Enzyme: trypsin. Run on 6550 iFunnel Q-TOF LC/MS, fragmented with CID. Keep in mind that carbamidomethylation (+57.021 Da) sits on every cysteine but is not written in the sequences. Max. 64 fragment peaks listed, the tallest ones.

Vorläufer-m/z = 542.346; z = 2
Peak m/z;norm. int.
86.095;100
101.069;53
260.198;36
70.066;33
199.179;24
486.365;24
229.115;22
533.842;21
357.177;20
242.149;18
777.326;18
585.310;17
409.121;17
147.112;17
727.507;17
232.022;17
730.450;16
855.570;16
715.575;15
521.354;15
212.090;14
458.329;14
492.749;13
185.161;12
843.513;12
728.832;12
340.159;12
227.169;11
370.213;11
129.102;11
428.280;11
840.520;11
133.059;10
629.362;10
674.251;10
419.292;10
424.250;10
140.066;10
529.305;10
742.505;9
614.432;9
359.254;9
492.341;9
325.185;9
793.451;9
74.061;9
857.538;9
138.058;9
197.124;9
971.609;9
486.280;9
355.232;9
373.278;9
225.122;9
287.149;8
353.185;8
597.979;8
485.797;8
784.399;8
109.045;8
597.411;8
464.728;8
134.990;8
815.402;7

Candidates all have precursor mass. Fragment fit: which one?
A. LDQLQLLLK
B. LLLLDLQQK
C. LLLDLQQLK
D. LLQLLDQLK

A, i.e. LDQLQLLLK. Matched b and y ions stand at 11 for A, 2 for B, 3 for C and 4 for D.

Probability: 99%
Fragment ions: immonium L/I 86.095 | y1-H2O 129.102 | y1 147.112 | b2 229.115 | y2 260.198 | internal LQL 355.232 | b3 357.177 | y3 373.278 | y7^2 428.280 | y8^2 485.797 | y4 486.365 | y5 614.432 | y6 727.507 | y7 855.570